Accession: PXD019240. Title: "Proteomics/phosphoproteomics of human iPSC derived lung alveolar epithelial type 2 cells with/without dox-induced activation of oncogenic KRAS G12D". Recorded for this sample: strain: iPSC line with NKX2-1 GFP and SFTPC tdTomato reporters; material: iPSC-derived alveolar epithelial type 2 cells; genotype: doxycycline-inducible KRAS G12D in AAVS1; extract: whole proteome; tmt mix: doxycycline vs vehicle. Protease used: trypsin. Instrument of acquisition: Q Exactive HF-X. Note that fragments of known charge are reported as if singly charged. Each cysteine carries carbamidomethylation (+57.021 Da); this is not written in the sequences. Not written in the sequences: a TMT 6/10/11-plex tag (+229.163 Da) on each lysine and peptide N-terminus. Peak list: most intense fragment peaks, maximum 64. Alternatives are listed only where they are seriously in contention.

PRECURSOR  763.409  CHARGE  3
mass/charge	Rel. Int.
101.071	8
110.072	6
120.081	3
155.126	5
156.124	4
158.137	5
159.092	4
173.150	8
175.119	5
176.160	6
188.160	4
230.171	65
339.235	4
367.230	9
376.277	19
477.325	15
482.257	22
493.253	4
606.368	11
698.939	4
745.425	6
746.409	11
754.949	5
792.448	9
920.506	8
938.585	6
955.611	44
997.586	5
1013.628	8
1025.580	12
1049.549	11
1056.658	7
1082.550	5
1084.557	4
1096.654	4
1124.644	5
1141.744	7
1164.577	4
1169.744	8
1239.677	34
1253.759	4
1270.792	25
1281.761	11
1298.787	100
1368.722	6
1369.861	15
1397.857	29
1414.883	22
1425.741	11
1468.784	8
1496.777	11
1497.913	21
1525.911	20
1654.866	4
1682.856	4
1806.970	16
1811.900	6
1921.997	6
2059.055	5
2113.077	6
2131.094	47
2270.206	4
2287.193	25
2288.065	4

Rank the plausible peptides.
#1 HDGKEVDEGAWETK (almost certain, 99%)

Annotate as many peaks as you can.
y1 +K (376.277) | y2 +T (477.325) | y3 +E (606.368) | y4 +W (792.448) | y6 +GA (920.506) | y7 +E (1049.549) | y8 +D (1164.577) | y12 (1806.970) | y13 +D (1921.997) | b1 +H (367.230) | b2 +D (482.257) | b5 +GKE (1025.580) | b6 +V (1124.644) | b7 +D (1239.677) | b8 +E (1368.722) | b9 +G (1425.741) | b10 +A (1496.777) | b11 +W (1682.856) | b12 +E (1811.900) | a1 (339.235) | a5 (997.586) | a6 (1096.654) | a10 (1468.784) | a11 (1654.866) | H immonium (110.072) | W immonium (159.092) | tag ion (230.171)

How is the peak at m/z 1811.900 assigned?
At m/z 1811.900 the ion is b12, which denotes the first 12 residues (HDGKEVDEGAWE), charge 1+.

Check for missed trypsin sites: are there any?
1 missed, following K4.

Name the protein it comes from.
Protein LYRIC (MTDH, Q86UE4), residues 182 to 195.